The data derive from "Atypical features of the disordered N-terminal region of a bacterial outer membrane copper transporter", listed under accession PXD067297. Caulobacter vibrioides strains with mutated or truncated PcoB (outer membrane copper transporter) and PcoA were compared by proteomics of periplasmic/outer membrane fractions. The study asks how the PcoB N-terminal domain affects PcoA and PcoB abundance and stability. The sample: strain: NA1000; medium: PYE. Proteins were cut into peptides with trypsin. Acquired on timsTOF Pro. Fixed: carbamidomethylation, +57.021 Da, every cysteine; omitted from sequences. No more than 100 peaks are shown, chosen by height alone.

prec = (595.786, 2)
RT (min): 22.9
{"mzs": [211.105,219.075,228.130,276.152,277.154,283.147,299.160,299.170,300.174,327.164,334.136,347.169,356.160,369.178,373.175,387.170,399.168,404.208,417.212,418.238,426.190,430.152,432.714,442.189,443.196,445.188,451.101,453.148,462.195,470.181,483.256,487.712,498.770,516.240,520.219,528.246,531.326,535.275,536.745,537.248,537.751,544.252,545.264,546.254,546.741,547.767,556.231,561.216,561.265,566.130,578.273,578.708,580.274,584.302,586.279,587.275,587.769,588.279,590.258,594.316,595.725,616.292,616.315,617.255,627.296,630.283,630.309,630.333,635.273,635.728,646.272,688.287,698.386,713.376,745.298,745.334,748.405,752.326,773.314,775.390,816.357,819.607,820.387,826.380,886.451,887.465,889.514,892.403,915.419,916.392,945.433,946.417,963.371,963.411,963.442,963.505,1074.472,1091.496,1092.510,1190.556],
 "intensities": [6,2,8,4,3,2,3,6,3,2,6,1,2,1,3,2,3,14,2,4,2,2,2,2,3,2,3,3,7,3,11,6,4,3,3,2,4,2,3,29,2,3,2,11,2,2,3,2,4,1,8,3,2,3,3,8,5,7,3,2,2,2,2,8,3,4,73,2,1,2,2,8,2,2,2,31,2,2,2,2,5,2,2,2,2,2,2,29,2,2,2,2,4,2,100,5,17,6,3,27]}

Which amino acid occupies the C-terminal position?
Residue: glutamate (E).

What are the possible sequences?
  VQAFDPEGAKE - 99%

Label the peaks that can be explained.
  211.105 b2-NH3
  228.130 b2
  276.152 y2
  299.170 b3
  334.136 int. AFD
  347.169 int. QAF
  373.175 y7^2
  404.208 y4
  462.195 int. QAFD
  483.256 int. PEGAK
  537.248 y10-H2O^2
  537.751 y10-H2O^2 isotope
  546.254 y10^2
  561.265 b5
  587.275 precursor-NH3^2
  630.309 y6
  745.334 y7
  826.380 b8-H2O
  892.403 y8
  915.419 b9
  945.433 y9-H2O
  946.417 y9-NH3
  963.442 y9
  1074.472 y10-NH3
  1091.496 y10

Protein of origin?
UDP-glucose 6-dehydrogenase (CCNA_02465, A0A0H3C9U8), residues 350 to 360 (shared; other genes: 1).